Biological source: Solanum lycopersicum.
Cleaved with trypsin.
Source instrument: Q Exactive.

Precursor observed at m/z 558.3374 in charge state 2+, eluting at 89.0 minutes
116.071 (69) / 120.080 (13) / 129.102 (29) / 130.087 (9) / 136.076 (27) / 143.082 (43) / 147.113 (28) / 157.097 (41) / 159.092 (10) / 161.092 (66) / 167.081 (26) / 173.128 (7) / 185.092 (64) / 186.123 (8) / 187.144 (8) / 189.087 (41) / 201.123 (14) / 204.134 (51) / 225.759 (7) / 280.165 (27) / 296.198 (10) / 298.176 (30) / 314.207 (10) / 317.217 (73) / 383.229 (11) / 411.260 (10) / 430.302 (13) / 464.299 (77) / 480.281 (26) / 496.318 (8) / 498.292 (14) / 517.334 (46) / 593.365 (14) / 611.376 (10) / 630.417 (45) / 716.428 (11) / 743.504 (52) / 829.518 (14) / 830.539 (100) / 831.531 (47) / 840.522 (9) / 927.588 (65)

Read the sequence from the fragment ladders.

For the precursor at m/z 558.3374 in charge state 2+, the neutral mass is 1114.660 Da.

The y ions, taken from the C-terminus, build up from water plus a proton (19.018):
y1 147.113: +128.095 = K
y2 204.134: +57.021 = G
y3 317.217: +113.083 = L/I
y4 430.302: +113.085 = L/I
y5 517.334: +87.032 = S
y6 630.417: +113.083 = L/I
y7 743.504: +113.087 = L/I
y8 830.539: +87.035 = S
y9 927.588: +97.049 = P
Spacing between the final y ion and MH+: 188.08 = a gap, perhaps G + M, or S + T

Combined: <188.08>PSLLSLLGK. These steps give only the mass of each gap. L is written for L/I.

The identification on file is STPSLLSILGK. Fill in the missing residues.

ST accounts for the 188.08 gap (calc. 188.080).
Its calculated mass is 1114.660 Da, and the precursor gives 1114.660.

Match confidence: 0.99
Peak annotations:
- 129.102: y1-H2O
- 130.087: y1-NH3
- 147.113: y1
- 157.097: internal-PS-CO
- 161.092: a2
- 167.081: internal-PS-H2O
- 173.128: internal-SL-CO
- 185.092: internal-PS
- 186.123: y2-H2O
- 189.087: b2
- 201.123: internal-SL
- 204.134: y2
- 280.165: internal-PSL-H2O
- 296.198: internal-SLL-H2O
- 298.176: internal-PSL
- 314.207: internal-SLL
- 317.217: y3
- 411.260: internal-PSLL
- 430.302: y4
- 464.299: y9(2+)
- 498.292: internal-PSLLS
- 517.334: y5
- 611.376: internal-PSLLSI
- 630.417: y6
- 743.504: y7
- 830.539: y8
- 927.588: y9